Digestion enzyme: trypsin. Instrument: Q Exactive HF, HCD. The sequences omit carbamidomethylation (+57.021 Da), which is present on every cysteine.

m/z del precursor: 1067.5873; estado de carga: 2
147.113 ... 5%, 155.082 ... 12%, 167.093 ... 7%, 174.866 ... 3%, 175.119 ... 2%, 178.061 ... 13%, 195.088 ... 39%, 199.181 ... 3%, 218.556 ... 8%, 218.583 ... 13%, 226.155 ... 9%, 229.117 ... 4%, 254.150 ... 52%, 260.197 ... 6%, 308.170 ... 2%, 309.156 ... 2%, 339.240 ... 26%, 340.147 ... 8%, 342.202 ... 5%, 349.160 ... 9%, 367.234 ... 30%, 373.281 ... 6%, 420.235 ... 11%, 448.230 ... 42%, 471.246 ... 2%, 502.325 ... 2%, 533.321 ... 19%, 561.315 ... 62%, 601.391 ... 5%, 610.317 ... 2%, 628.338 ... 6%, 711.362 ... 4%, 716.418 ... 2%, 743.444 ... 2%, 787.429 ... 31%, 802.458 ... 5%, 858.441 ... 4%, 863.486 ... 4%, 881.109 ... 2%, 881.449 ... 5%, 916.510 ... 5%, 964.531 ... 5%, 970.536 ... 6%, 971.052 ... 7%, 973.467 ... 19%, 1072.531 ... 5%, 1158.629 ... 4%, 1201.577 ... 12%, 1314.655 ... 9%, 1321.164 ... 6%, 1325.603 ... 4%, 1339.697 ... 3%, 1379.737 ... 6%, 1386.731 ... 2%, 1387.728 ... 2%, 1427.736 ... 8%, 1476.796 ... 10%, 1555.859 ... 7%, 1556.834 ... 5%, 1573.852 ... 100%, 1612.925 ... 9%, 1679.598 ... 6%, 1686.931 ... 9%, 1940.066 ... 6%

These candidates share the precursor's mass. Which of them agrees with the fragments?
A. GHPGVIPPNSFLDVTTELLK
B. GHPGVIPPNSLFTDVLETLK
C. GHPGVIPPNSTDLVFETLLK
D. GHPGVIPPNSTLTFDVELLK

The answer is D, GHPGVIPPNSTLTFDVELLK. How many b and y ions match? 16 for A, 13 for B, 15 for C and 20 for D.

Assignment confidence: almost certain, 99%
Peak labels: 147.113: y1, 155.082: internal PG, 167.093: a2, 195.088: b2, 229.117: internal VE, 254.150: internal PGV, 260.197: y2, 309.156: internal PPN, 342.202: internal VEL, 349.160: b4, 367.234: internal PGVI, 373.281: y3, 420.235: a5, 448.230: b5, 502.325: y4, 533.321: a6, 561.315: b6, 601.391: y5, 610.317: internal PPNSTL, 716.418: y6, 787.429: y14++, 863.486: y7, 881.449: b17++, 964.531: y8, 970.536: y18++, 1379.737: y12, 1476.796: y13, 1556.834: y14-NH3, 1573.852: y14, 1686.931: y15, 1940.066: y18